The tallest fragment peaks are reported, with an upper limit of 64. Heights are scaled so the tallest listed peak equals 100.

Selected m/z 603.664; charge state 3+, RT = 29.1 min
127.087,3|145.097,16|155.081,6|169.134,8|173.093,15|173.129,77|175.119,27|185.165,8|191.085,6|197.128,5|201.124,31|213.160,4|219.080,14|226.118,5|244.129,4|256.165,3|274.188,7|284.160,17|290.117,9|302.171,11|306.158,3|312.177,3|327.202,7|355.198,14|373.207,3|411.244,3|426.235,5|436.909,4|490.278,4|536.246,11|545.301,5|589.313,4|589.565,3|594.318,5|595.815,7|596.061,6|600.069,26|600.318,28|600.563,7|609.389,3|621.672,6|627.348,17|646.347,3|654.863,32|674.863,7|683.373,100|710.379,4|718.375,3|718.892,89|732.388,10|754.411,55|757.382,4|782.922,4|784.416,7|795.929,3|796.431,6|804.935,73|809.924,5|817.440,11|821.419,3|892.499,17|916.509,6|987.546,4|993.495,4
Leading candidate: SLTAAGPYRPGEVVVHR
Confidence: confident
Modified residues: none; Chemical formula: C80H129N25O23; Monoisotopic mass: 1807.9693 Da; Explained intensity: 70%; Cleavages seen: 10 of 16; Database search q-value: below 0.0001; Protein's organism: Frankia alni
Peak assignments:
175.12,y(1)
312.18,y(2)
411.24,y(3)
609.39,y(5)
892.50,y(8)
654.86,y(11)++
683.37,y(12)++
718.89,y(13)++
754.41,y(14)++
804.94,y(15)++
201.12,b(2)
302.17,b(3)
373.21,b(4)
646.35,y(11)-NH3++
674.86,y(12)-NH3++
710.38,y(13)-NH3++
795.93,y(15)-H2O++
284.16,b(3)-H2O
355.20,b(4)-H2O
426.24,b(5)-H2O
173.13,a(2)
127.09,int. GP-CO
145.10,int. TA-CO
155.08,int. GP
173.09,int. TA
226.12,int. AGP
244.13,int. TAA

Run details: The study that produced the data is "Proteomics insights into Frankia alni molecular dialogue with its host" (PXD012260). In terms of species, the sample is from Frankia alni ACN14a. Proteins briefly run into SDS-PAGE, excised as a single band, trypsin-digested; peptides analysed by nanoLC-MS/MS on a Q Exactive HF. Experimental condition: strain: ACN14a. The proteins underwent trypsin digestion.